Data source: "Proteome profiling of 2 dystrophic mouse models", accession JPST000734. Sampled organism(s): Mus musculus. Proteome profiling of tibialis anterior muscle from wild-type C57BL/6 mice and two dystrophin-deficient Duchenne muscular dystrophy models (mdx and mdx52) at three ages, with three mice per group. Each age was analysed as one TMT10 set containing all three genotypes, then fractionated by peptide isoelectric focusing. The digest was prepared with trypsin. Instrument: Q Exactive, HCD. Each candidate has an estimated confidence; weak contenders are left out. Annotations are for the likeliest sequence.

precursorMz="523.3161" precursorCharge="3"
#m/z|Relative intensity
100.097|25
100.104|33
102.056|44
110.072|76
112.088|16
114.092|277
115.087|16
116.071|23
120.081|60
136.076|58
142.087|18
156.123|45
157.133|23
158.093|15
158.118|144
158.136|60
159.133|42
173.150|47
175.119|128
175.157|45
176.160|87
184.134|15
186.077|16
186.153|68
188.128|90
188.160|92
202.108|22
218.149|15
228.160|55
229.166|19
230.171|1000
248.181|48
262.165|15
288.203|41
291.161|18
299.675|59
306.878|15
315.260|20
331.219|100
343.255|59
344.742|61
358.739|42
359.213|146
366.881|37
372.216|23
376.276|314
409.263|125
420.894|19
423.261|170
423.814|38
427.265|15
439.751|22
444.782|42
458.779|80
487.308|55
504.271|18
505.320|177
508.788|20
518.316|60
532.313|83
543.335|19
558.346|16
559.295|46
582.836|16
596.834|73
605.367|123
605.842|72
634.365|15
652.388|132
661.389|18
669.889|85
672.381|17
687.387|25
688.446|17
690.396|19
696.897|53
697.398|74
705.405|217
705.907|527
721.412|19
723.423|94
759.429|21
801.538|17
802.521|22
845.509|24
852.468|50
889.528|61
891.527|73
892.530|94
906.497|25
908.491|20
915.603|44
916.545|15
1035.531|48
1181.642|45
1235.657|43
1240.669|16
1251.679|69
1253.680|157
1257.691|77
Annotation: 376.276 [y1 +K(tmt)], 505.320 [y2 +E], 652.388 [y3 +F], 723.423 [y4 +A], 852.468 [y5 +E], 605.367 [y6 2+ +K(tmt)], 359.213 [b1 +(tmt)-E], 358.739 [b2 2+ +K(tmt)], 845.509 [b3 +E], 423.261 [b3 2+], 916.545 [b4 +A], 458.779 [b4 2+], 532.313 [b5 2+ +F], 596.834 [b6 2+ +E], 487.308 [y2-H2O], 331.219 [a1], 558.346 [K(tmt)EA internal], 102.056 [Imm-E], 120.081 [Imm-F], 230.171 [intact tag]
Candidates:
- (tmt)-EK(tmt)EAFEK(tmt) 99%
Formula: C63[13C]12H121N12[15N]3O20
Precursor error: +2.5 ppm
Intensity explained: 39%
Cleavages seen: 6 of 6
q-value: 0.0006
Measured neutral mass: 1566.926 Da